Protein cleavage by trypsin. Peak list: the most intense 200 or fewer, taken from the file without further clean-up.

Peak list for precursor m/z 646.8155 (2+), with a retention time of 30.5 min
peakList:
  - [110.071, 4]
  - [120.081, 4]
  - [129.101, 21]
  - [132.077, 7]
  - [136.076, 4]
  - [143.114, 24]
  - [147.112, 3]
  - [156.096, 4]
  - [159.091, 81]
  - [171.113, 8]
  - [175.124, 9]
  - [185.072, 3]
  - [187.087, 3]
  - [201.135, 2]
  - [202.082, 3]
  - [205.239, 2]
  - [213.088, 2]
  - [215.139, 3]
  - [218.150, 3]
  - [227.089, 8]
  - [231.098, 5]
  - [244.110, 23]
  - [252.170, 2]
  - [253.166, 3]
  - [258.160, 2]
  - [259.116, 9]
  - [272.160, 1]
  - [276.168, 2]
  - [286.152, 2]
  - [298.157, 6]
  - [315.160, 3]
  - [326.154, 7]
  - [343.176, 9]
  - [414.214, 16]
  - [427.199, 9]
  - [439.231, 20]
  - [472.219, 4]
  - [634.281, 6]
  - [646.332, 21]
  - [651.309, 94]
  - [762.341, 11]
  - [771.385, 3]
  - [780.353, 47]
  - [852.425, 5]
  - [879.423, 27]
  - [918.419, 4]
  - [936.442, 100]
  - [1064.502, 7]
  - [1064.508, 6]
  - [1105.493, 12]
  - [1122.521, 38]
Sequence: AVWGVEPDYTR (confidence 99%)
Formula: C59H85N15O18
Mass error: -2.5 ppm
Bond coverage: 7 of 10
Measured neutral mass: 1291.616 Da
Peak annotations:
- 936.44: y8
- 651.31: y5
- 159.09: imm W
- 780.35: y6
- 1122.52: y9
- 879.42: y7
- 244.11: int WG
- 439.23: y3
- 414.21: b4
- 1105.49: y9-17
- 762.34: y6-18
- 343.18: int VWG
- 171.11: b2
- 634.28: y5-17
- 136.08: imm Y
- 472.22: int WGVE
- 276.17: y2
- 213.09: int PD